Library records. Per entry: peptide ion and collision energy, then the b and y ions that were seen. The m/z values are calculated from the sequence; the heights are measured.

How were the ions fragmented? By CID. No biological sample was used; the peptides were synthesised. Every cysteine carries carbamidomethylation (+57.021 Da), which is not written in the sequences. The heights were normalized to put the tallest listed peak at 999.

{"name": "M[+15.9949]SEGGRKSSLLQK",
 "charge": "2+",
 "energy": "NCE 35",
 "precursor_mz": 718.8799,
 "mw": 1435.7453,
 "mz_array": [645.362,959.600,1162.589,235.075,675.404,1016.621,1202.685,275.171,388.255,537.325,1049.504,478.160,588.372,601.846,634.261,762.356,803.499,1073.643],
 "intensity_array": [999,500,500,300,300,300,300,200,200,200,200,100,100,100,100,100,100,100],
 "ann": ["y12^2+","y8","b11","b2","y6","y9","y11","y2","y3","y10^2+","b10","b5","y5","y11^2+","b6","b7","y7","y10"]}

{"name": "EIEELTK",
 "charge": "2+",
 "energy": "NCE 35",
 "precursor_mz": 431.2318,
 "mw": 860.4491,
 "mz_array": [361.245,248.160,490.287,619.330,147.113,310.169,243.134,245.647,372.177,501.219,715.351,366.711,614.303,732.414],
 "intensity_array": [999,973,960,818,337,156,91,78,65,52,52,13,13,13],
 "ann": ["y3","y2","y4","y5","y1","y5^2+","b2","y4^2+","b3","b4","b6","y6^2+","b5","y6"]}

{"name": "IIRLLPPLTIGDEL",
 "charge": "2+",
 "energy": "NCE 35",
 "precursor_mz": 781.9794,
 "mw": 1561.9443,
 "mz_array": [609.445,954.514,716.432,916.634,1130.766,725.437,647.325,1017.682,651.911,760.409,546.277,706.497,668.895,857.461,383.277,433.193,496.361,594.397,1302.814,509.345,565.887,803.550,1067.598,1180.682,1187.787,376.171],
 "intensity_array": [999,909,310,160,140,120,110,100,80,70,60,60,40,40,30,30,30,30,30,20,20,20,20,20,20,10],
 "ann": ["b5","y9","b13^2+","b8","b10","y13^2+","y6","b9","b12^2+","y7","y5","b6","y12^2+","y8","b3","y4","b4","b11^2+","b12","b9^2+","b10^2+","b7","y10","y11","b11","y3"]}

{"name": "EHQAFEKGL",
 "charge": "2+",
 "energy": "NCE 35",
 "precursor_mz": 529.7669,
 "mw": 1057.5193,
 "mz_array": [464.220,792.425,446.261,664.366,267.109,465.246,593.329,317.218,742.315,395.167,870.410,466.204,189.123,613.273,371.661,435.709,927.432,297.168,223.634,929.484,307.140,233.606],
 "intensity_array": [999,898,807,757,656,656,474,434,363,323,323,262,252,202,91,91,71,40,30,30,20,10],
 "ann": ["b8^2+","y7","y4","y6","b2","y8^2+","y5","y3","b6","b3","b7","b4","y2","b5","b6^2+","b7^2+","b8","y5^2+","y4^2+","y8","b5^2+","b4^2+"]}

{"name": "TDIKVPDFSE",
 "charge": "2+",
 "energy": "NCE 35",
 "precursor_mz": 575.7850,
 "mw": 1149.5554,
 "mz_array": [557.329,502.258,594.241,1003.509,934.488,916.477,235.092,821.404,217.082,693.309,458.261,330.166,382.161,467.748,769.409,497.188,525.261,654.382,411.206],
 "intensity_array": [999,878,560,288,272,257,212,197,182,166,151,91,91,91,61,45,45,45,30],
 "ann": ["b5","b9^2+","y5","b9","y8","b8","y2","y7","b2","y6","b4","b3","y3","y8^2+","b7","y4","y9^2+","b6","y7^2+"]}

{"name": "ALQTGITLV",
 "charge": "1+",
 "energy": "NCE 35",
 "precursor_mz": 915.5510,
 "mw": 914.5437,
 "mz_array": [798.472,584.340,685.388,603.371,731.430,471.256,414.235],
 "intensity_array": [999,256,243,90,64,38,13],
 "ann": ["b8","b6","b7","y6","y7","b5","b4"]}